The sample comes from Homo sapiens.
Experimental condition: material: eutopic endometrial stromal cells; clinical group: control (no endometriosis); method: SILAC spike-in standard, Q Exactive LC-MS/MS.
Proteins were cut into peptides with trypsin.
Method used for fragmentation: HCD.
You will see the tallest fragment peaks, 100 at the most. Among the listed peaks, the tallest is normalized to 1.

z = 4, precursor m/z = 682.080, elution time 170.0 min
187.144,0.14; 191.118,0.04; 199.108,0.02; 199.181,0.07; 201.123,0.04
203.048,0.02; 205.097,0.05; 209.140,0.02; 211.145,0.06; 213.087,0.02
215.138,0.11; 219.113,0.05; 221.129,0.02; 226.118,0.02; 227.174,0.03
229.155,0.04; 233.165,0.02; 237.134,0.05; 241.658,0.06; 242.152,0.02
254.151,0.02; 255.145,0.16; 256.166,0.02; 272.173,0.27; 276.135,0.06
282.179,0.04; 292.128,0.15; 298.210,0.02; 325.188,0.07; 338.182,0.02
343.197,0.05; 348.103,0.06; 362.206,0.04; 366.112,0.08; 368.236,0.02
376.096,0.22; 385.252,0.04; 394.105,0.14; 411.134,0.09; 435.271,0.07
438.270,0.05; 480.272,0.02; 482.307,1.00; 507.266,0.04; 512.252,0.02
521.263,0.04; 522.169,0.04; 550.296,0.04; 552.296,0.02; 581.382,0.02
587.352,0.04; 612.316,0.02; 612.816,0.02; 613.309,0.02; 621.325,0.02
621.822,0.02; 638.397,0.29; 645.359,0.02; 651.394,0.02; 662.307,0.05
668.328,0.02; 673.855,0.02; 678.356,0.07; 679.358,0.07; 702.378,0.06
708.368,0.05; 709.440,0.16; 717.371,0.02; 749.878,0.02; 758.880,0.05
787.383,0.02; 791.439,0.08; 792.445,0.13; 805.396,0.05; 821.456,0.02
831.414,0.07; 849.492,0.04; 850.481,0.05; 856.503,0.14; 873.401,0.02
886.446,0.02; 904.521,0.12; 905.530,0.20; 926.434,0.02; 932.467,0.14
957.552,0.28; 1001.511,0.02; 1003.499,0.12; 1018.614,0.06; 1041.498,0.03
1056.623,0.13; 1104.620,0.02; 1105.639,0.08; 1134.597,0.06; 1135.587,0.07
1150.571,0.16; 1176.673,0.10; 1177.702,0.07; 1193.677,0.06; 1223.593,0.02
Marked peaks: 272.173: y2 +PR; 385.252: y3 +I; 482.307: y4 +P; 241.658: y4^2+; 581.382: y5 +V; 638.397: y6 +G; 709.440: y7 +A; 856.503: y8 +F; 957.552: y9 +T; 1056.623: y10 +V; 1193.677: y11 +H; 203.048: b1 +(ac)-C(cam); 255.145: y2-17; 254.151: internal GVP; 276.135: internal FAG; 325.188: internal AGVP; 338.182: internal VHT
Matches: {"(ac)-C(cam)SYQPTMEGVHTVHVTFAGVPIPR": "90%"}
Modifications: acetylation on the N-terminus and carbamidomethylation on C1
Chemical formula: C121H185N33O35S2
Theoretical neutral mass: 2724.3152 Da
Share of listed intensity explained: 39%
Bonds covered: 11 of 23
Taxon: Homo sapiens
Measured neutral mass: 2724.291 Da